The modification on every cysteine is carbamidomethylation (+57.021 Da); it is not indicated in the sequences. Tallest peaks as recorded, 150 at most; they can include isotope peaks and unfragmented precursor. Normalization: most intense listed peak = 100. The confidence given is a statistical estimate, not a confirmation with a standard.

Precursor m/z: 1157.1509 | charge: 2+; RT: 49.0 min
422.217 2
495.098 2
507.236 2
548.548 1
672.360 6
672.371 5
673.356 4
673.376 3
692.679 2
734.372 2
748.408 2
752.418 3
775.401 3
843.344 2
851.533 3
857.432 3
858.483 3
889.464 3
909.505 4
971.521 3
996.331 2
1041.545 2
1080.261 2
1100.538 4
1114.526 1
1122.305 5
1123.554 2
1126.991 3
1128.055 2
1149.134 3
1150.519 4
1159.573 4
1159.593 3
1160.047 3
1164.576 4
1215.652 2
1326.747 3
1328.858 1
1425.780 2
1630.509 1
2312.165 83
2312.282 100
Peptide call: IGIVDNYIVIEINGKPVNSQK
Chance of being right: 0.90
Other candidates: n/a
Theoretical neutral mass: 2312.2740 Da; Error: +5.7 ppm; Share of listed intensity explained: 6%; Bonds covered: 5 of 20; Residues the ladder does not order: I1-Y7, I10-I12, N13-K15, P16-K21
Fragment assignments: 672.371 -> y6; 673.376 -> y6 M+1; 1326.747 -> y12; 775.401 -> b7; 971.521 -> y9; 1425.780 -> y13

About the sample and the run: Sample from Chryseobacterium nematophagum. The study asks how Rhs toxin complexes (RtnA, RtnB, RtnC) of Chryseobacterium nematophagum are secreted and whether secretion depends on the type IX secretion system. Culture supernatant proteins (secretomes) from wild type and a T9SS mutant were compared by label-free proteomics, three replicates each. Conditions of this sample: material: culture supernatant (secreted proteins); genotype: wild type; time: overnight culture; extract: TCA precipitation. The proteins were cleaved with trypsin. Measured on timsTOF HT.